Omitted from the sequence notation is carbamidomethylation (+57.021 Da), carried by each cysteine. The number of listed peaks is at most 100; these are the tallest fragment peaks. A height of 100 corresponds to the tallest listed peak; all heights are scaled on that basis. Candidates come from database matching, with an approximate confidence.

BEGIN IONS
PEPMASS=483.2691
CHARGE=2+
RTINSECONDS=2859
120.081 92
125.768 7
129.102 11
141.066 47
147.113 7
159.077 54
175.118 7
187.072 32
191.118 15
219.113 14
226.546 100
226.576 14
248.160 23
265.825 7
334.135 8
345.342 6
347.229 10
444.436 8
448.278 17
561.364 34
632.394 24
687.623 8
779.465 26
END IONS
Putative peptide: GEFALTVTK
Assignment confidence: 0.99
Alternative assignments: nothing close
Explained intensity: 64% | Cleavages seen: 7 of 8 | Source protein: Nucleoside diphosphate kinase (ndk, A0A1M7SJ53) | Position in protein: 103-111 | Organism: Fervidobacterium gondwanense | Observed mass: 964.524 Da | Residues whose order the peaks leave open: G1-E2
Assignments:
| m/z | ion |
|---|---|
| 147.113 | y1 |
| 248.160 | y2 |
| 347.229 | y3 |
| 448.278 | y4 |
| 561.364 | y5 |
| 632.394 | y6 |
| 779.465 | y7 |
| 187.072 | b2 |
| 334.135 | b3 |
| 129.102 | y1-H2O |
| 159.077 | a2 |
| 191.118 | int FA-CO |
| 219.113 | int FA |
| 120.081 | immonium F |

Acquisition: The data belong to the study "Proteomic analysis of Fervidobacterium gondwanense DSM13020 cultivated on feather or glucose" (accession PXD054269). The sample under study is from Fervidobacterium gondwanense DSM 13020. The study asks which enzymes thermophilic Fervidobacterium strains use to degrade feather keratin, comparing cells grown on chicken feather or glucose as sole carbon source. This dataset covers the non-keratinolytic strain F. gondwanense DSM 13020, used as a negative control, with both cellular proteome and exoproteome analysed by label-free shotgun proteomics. Sample details: strain: DSM 13020; genome: CP126501. Digestion enzyme: trypsin. Instrument of acquisition: Orbitrap Exploris 480.